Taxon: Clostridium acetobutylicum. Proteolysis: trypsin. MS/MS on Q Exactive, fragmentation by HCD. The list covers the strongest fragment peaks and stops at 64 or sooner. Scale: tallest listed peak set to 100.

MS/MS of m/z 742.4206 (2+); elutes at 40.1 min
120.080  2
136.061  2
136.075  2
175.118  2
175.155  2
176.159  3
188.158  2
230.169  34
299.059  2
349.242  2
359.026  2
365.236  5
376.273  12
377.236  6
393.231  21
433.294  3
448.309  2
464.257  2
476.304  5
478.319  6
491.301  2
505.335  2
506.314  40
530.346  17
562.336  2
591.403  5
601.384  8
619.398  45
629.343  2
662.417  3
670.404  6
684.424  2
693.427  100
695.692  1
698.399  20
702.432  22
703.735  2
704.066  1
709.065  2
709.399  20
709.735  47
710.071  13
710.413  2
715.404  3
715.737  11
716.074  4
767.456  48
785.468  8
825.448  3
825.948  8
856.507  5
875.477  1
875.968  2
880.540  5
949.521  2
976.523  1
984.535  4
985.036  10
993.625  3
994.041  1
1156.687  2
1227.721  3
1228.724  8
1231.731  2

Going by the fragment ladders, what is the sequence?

Taking the precursor at m/z 742.4206 with its charge of 2+, we get a neutral mass of 1482.827 Da.

Starting from water plus a proton (19.018), the y series reads from the C-terminus:
y1 376.273: +357.255 = K(+229.16)
y2 433.294: +57.021 = G
y3 530.346: +97.052 = P
y4 601.384: +71.038 = A
From the last y ion to the whole peptide (MH+): 882.45 = a stretch that the mass alone does not identify

For the b series, read from the N-terminus and start from a proton (1.007):
b1 393.231: +392.224 = Y with the terminal +229.16
b2 506.314: +113.083 = L/I
b3 619.398: +113.084 = L/I

From b 619.398, y 601.384 and the neutral mass: 264.06 = a stretch that the mass alone does not identify

Together the steps give (+229.16)-YLL(264.06 Da)APGK(+229.16), with each open stretch written as its mass. L is written for L/I.

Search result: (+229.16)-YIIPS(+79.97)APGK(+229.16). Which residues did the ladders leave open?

Gap 264.06 -> PS(+79.97) (264.051)
The whole peptide comes to 1482.825 Da, against 1482.827 measured.

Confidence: secure, 99%
Matched peaks:
136.075 → imm Y
230.169 → whole tag
365.236 → a1
376.273 → y1
393.231 → b1
433.294 → y2
478.319 → a2
506.314 → b2
530.346 → y3
591.403 → a3
601.384 → y4
619.398 → b3
670.404 → y5-H3PO4
693.427 → prec-H3PO4 2+
767.456 → y6-H3PO4
785.468 → b5-H3PO4
856.507 → b6-H3PO4
880.540 → y7-H3PO4
993.625 → y8-H3PO4